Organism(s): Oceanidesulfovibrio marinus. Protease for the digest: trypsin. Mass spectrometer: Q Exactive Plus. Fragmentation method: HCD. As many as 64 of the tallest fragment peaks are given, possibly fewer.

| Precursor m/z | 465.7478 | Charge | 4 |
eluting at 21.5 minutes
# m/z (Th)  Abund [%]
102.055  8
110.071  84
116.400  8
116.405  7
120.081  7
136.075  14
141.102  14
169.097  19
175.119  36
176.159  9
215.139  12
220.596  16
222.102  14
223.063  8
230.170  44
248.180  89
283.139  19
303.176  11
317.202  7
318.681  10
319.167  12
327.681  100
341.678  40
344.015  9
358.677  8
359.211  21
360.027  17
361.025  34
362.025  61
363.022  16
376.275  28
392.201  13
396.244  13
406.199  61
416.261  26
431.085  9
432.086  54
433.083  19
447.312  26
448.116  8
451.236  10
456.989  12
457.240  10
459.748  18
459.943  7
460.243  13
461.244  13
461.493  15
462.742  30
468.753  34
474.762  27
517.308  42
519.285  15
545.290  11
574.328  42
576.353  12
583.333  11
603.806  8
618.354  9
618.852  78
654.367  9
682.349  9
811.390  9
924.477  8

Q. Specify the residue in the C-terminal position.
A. Arginine (R)

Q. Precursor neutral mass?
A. It comes to 1858.962 Da, via (m/z − 1.00728) × 4.

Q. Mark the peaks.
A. {"102.055": "immonium E", "110.071": "immonium H", "175.119": "y1", "230.170": "cleaved tag", "283.139": "internal-PAN", "303.176": "y2", "318.681": "y5-H2O 2+", "341.678": "b3 2+", "359.211": "b1", "406.199": "b4 2+", "416.261": "y3", "459.748": "y8-H2O 2+", "460.243": "y8-NH3 2+", "461.244": "precursor-H2O 4+", "461.493": "precursor-NH3 4+", "462.742": "b5 2+", "468.753": "y8 2+", "517.308": "y4", "545.290": "b2", "603.806": "b8 2+", "654.367": "y5", "682.349": "b3", "811.390": "b4", "924.477": "b5"}

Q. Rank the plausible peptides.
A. (+229.16)-EWHELPANHTLQR - 0.99

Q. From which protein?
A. Formate dehydrogenase (DQK91_15335, A0A6P1ZEJ8), residues 24 to 36.

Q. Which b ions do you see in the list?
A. b1, b2, b3, b4, b5 and b8.

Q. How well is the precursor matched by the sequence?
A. From the calculated m/z, 465.7483, an error of -1.1 ppm follows.